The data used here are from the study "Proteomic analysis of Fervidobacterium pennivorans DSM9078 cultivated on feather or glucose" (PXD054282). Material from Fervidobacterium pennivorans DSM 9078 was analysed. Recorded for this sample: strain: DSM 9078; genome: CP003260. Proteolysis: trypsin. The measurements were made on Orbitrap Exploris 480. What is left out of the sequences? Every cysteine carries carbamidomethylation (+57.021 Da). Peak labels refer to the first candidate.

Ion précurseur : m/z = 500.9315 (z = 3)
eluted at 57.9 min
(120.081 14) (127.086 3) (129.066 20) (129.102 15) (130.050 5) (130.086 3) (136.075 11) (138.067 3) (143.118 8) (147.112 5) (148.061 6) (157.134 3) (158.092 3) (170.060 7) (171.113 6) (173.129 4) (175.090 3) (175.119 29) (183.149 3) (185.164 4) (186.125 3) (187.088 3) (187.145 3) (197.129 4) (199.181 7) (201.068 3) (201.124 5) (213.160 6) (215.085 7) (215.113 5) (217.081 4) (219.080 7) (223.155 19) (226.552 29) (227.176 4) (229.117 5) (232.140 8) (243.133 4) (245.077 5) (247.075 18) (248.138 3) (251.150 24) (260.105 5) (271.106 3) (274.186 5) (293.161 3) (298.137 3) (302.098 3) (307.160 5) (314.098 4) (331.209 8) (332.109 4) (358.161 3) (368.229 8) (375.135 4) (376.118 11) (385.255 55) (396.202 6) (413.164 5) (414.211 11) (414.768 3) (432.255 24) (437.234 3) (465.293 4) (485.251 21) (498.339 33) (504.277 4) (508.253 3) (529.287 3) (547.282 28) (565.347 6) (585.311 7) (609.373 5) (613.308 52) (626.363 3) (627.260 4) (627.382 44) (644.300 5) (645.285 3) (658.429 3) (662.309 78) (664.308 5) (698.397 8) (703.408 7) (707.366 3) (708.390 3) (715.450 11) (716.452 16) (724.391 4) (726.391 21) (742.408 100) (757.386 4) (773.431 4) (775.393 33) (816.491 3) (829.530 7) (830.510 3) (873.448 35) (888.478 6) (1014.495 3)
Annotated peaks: 175.12 is y1, 232.14 is y2, 331.21 is y3, 432.26 is y4, 547.28 is y5, 662.31 is y6, 775.39 is y7, 888.48 is y8, 251.15 is b2, 414.21 is b3, 485.25 is b4, 613.31 is b5, 307.16 is b5++, 726.39 is b6, 158.09 is y1-NH3, 215.11 is y2-NH3, 644.30 is y6-H2O, 645.29 is y6-NH3, 757.39 is y7-H2O, 396.20 is b3-H2O, 223.16 is a2, 585.31 is a5, 698.40 is a6, 314.10 is internal-DDT-H2O, 332.11 is internal-DDT, 136.08 is Imm-Y
Rank 1: HIYAQIIDDTVGR 99%
Formula: C66H105N19O21 | Mass error: -0.4 ppm | Bond coverage: 11 of 12 | Protein's organism: Fervidobacterium pennivorans | Residues whose order the peaks leave open: H1-I2
Apparently also in the isolation window: GAMDELPIR [z=2] - 129.07 is b2, 260.11 is b3, 375.14 is b4, 385.26 is y3, 498.34 is y4, 627.38 is y5, 742.41 is y6, 873.45 is y7